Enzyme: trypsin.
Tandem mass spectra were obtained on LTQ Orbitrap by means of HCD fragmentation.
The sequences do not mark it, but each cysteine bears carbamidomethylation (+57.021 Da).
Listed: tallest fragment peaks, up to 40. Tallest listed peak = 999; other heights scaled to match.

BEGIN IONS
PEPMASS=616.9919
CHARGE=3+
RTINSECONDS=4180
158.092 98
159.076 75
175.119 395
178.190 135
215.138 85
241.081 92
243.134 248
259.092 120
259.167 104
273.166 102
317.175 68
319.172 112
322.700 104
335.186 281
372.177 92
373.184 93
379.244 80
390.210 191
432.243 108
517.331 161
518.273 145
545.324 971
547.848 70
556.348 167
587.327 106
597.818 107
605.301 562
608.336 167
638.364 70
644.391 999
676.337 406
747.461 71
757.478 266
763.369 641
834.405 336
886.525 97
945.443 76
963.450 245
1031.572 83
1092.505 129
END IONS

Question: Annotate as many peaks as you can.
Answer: 175.119 y1, 319.172 y3, 390.210 y4, 518.273 y5, 605.301 y6, 676.337 y7, 763.369 y8, 834.405 y9, 963.450 y10, 1092.505 y11, 335.186 b3, 432.243 b4, 545.324 b5, 644.391 b6, 757.478 b7, 886.525 b8, 158.092 y1-17, 373.184 y4-17, 945.443 y10-18, 317.175 b3-18, 517.331 a5, 159.076 int(AS), 215.138 int(LE-28), 241.081 int(EE-18), 243.134 int(LE), 259.092 int(EE), 372.177 int(LEE)

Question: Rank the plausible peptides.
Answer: (+32.06)-TSNPLVLEEASASQAGSR (confidence 90%)

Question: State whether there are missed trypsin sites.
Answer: None present.

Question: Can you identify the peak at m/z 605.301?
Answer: For m/z 605.301, the assignment is y6: the last 6 residues (SQAGSR), charge 1+.

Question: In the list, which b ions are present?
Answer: b3, b4, b5, b6, b7 and b8.